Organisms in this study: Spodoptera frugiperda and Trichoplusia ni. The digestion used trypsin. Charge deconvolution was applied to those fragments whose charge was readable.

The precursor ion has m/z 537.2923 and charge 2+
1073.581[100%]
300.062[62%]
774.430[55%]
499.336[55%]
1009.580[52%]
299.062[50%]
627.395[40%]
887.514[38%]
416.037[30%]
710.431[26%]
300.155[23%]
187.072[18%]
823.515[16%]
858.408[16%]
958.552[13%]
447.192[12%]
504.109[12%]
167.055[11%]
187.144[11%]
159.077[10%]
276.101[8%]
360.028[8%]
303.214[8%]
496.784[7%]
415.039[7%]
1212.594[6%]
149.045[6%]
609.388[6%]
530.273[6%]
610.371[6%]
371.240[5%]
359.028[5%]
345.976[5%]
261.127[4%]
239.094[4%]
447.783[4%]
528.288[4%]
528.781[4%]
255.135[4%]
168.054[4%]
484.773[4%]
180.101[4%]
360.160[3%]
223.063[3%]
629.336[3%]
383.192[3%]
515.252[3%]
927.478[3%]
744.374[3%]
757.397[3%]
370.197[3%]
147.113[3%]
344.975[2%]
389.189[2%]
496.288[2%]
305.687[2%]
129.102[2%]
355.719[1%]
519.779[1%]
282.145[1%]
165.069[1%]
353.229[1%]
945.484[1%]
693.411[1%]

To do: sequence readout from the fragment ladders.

Taking the precursor at m/z 537.2923 with its charge of 2+, we get a neutral mass of 1072.570 Da.

y ladder as read from the C-terminus, with water plus a proton (19.018) as the base:
y1 147.113: +128.095 = K
y2 303.214: +156.101 = R
y4 499.336: +196.122 = possibly P + V
y5 627.395: +128.059 = Q
y6 774.430: +147.035 = M(+15.99)
y7 887.514: +113.084 = L/I
y8 958.552: +71.038 = A
Spacing between the final y ion and MH+: 115.03 = D

b series, N-terminal residue first, counted from a proton (1.007):
b? 187.072: +186.065 = possibly W, or A + D, or E + G
b? 300.155: +113.083 = L/I
b? 447.192: +147.037 = M(+15.99)
b? 927.478: +480.286 = a gap (residues unknown)
What is left from the last b ion to MH+ less water: 128.09 = K

Putting the steps together: DALM[+15.9949]Q[196.122 Da]RK. This is not a full sequence. Each L may be isoleucine.

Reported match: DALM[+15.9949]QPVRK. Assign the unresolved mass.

196.122 Da is PV, whose residues add up to 196.121.
Total: 1072.570 Da calculated, 1072.570 Da from the precursor.

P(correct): 0.99
Fragment annotation:
ion	m/z
y1-H2O	129.102
y1	147.113
a2	159.077
b2	187.072
b3-H2O	282.145
b3	300.155
y2	303.214
y5-NH3++	305.687
internal-PVR	353.229
b4-CH4SO	383.192
b4	447.192
y4	499.336
precursor-H2O++	528.288
precursor-NH3++	528.781
y5-NH3	610.371
y5	627.395
y6-CH4SO	710.431
y6-NH3	757.397
y6	774.430
y7-CH4SO	823.515
y7	887.514
b8	927.478
y8	958.552
precursor	1073.581